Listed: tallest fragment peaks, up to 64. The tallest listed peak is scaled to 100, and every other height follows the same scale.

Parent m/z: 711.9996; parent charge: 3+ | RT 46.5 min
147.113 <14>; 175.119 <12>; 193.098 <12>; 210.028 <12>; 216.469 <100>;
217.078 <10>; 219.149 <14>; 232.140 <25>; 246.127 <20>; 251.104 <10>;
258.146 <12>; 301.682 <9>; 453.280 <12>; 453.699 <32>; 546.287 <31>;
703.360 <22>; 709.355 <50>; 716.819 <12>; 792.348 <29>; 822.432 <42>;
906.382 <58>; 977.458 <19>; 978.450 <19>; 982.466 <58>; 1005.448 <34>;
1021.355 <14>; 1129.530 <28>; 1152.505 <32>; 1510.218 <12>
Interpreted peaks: 147.113 y1; 546.287 y5; 709.355 y6; 822.432 y7; 982.466 y8; 1129.530 y9; 792.348 b6; 906.382 b7; 453.699 b7^2; 1005.448 b8; 1152.505 b9; 258.146 y2-H2O; 977.458 a8
Proposed peptides:
1) NC[Carbamidomethyl]DRVFNVFC[Carbamidomethyl]LYGNVEK (99%)
Precursor error: -0.1 ppm
Matched intensity: 58%
Protein's organism: Homo sapiens
Cleavage: one end was not made by the enzyme

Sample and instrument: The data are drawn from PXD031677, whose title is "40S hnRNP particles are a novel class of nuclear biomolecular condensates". organism=Homo sapiens. The study purifies native 40S hnRNP particles from human cells and defines their protein composition by label-free quantitative mass spectrometry. It also analyses the hnRNP C-3xFLAG interactome by immunoprecipitation with and without RNase A treatment. Protein cleavage by trypsin.